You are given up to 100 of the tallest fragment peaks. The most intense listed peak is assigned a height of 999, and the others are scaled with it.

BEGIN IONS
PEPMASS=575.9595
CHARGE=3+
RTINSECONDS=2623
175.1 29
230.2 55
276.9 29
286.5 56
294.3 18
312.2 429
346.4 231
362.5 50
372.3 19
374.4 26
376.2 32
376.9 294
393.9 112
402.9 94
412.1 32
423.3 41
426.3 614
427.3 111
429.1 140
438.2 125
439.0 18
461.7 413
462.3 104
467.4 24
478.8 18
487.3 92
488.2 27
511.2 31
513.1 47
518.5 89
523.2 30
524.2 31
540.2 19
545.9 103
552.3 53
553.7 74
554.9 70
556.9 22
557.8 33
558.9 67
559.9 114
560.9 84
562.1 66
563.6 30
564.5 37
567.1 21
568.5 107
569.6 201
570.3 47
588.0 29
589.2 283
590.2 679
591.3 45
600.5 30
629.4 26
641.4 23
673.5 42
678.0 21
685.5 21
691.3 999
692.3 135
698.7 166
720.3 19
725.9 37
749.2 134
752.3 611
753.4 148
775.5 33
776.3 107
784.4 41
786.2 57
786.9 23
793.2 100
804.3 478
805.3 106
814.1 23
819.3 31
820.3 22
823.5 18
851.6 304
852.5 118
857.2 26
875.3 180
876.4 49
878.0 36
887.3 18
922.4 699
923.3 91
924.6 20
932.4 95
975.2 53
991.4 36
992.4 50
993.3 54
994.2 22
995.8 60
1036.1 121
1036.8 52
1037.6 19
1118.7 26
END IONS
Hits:
#1 [TMT6plex]-PMMYVALTYDHR (99%)
Modifications: a TMT 6/10/11-plex tag on the N-terminus
Calculated monoisotopic mass: 1724.8581 Da
Precursor mass error: -0.8 ppm
Explained intensity: 67%
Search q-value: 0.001
Neutral mass: 1724.857 Da
Order taken from the database: P1-M3, Y9-D10
Fragment annotation: y5 (691.3), b6 (922.4), y4 (590.2), b5^2+ (426.3), b4 (752.3), y6 (804.3), y2 (312.2), b6^2+ (461.7), b5 (851.6), b3 (589.2), y5^2+ (346.4), y9^2+ (569.6), y7 (875.3), b4 isotope (753.4), y7-18^2+ (429.1), y5 isotope (692.3), y7^2+ (438.2), b5 isotope (852.5), b8-18^2+ (559.9), b11^2+ (776.3), y6 isotope (805.3), y6^2+ (402.9), b6 isotope (923.3), b7^2+ (518.5), y7 isotope (876.4), y4 isotope (591.3), y1 (175.1)

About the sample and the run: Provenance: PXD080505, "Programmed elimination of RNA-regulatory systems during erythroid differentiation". Species listed for the study: Homo sapiens and Mus musculus. Sample conditions: material: sorted blood reticulocytes; method: TMT multiplexed, SPS-MS3 with FAIMS; fraction: BPRP fraction 10. Peptides were generated by digestion with trypsin. Ion dissociation was performed by CID. MS2 resolution: low (0.5 m/z tolerance).